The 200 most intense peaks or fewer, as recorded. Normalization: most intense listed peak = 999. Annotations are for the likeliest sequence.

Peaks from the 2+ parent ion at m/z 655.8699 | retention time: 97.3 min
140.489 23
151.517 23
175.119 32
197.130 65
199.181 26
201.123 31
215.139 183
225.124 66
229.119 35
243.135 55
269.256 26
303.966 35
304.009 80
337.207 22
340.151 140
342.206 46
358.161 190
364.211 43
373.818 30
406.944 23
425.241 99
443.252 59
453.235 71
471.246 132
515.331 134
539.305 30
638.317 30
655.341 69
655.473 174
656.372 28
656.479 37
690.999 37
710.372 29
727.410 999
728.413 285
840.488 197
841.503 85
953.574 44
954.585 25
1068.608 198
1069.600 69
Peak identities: {"175.119": "y_1", "515.331": "y_4", "727.410": "y_6", "364.211": "y_6^2+", "840.488": "y_7", "953.574": "y_8", "1068.608": "y_9", "243.135": "b_2", "358.161": "b_3", "471.246": "b_4", "225.124": "b_2-H2O", "340.151": "b_3-H2O", "453.235": "b_4-H2O", "215.139": "a_2", "443.252": "a_4", "201.123": "int ID-CO", "229.119": "int ID", "342.206": "int IDL", "728.413": "y_6 isotope", "954.585": "y_8 isotope"}
Rank 1: EIDLLPDNLLR [almost certain]
PTMs: none; Precursor mass error: +0.8 ppm; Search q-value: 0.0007; Species: Danio rerio; Neutral mass: 1309.725 Da; Order not fixed by the main ion series: E1-I2, P6-D7, N8-L10

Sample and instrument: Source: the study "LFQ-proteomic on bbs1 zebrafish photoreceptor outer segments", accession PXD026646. Source species: Danio rerio. Conditions of this sample: material: photoreceptor outer segments (retina); genotype: wild type sibling; time: adult, 5 months; extract: sucrose gradient enriched outer segments. Digestion enzyme: trypsin. Instrument: Q Exactive HF; fragmentation: HCD.